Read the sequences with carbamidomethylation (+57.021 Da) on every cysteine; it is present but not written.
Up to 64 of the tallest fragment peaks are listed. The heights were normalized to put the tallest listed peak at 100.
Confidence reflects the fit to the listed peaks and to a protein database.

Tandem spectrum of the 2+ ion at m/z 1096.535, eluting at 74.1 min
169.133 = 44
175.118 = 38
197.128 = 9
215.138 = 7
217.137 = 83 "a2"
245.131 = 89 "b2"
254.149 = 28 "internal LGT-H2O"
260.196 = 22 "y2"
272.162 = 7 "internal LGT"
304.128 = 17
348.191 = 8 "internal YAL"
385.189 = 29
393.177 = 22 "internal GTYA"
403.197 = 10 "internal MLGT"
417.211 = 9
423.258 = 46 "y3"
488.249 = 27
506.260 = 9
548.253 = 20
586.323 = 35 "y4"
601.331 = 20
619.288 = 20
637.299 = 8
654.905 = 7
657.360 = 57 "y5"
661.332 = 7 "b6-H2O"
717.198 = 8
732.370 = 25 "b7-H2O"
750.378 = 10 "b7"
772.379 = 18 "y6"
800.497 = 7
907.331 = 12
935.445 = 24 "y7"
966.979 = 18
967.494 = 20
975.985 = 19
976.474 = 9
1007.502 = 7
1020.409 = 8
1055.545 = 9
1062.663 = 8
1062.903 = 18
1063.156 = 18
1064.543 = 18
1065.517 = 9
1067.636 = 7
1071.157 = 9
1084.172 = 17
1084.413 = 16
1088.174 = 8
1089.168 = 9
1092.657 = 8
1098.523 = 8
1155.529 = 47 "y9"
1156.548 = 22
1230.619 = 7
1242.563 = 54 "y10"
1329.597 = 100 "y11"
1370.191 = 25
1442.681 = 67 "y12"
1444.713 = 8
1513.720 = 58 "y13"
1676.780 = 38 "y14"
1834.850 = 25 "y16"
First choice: IMLGTYALSSGYYDAYYLK 99%
Theoretical neutral mass: 2191.0547 Da | Explained intensity: 60% | Neutral mass: 2191.055 Da | Order taken from the database: I1-M2, G4-T5, G11-Y12, L18-K19

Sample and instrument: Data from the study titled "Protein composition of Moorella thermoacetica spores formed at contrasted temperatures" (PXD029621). Derived from Moorella thermoacetica ATCC 39073. Recorded for this sample: strain: ATCC 39073; material: spores; treatment: sporulation at 55 °C; medium: meat liver agar; extract: total spore protein extract. Proteolytic enzyme: trypsin. How were the spectra acquired? On Exactive Plus, using HCD.